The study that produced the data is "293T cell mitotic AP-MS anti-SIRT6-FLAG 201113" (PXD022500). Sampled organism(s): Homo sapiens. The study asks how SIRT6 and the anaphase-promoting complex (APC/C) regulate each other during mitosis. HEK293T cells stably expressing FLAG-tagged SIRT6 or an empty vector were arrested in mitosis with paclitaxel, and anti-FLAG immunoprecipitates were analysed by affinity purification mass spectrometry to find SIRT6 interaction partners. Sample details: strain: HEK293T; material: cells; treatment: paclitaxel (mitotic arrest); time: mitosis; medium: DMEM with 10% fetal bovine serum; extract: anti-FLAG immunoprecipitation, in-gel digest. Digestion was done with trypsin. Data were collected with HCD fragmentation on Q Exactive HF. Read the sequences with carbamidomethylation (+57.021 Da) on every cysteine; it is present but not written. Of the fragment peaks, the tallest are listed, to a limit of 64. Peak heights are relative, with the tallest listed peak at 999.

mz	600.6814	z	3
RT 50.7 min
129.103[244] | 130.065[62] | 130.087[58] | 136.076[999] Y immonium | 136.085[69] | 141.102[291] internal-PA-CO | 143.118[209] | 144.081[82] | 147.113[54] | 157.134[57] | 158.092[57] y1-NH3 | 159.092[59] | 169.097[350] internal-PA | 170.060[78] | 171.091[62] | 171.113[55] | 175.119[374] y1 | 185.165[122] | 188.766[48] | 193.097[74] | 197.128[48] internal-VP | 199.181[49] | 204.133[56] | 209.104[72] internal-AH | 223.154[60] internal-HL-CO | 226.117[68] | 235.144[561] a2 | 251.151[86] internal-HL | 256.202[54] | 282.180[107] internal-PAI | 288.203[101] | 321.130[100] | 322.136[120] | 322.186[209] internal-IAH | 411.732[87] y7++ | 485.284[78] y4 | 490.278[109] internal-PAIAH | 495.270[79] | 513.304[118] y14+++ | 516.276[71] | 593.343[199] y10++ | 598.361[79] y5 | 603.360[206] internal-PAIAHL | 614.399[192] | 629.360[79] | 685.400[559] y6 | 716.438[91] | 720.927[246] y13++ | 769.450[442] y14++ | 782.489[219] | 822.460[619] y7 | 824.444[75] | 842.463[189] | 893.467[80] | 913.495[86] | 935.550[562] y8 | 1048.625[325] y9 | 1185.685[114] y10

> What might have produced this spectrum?
YVPAIAHLIHSLNPVR
Confidence in the match: high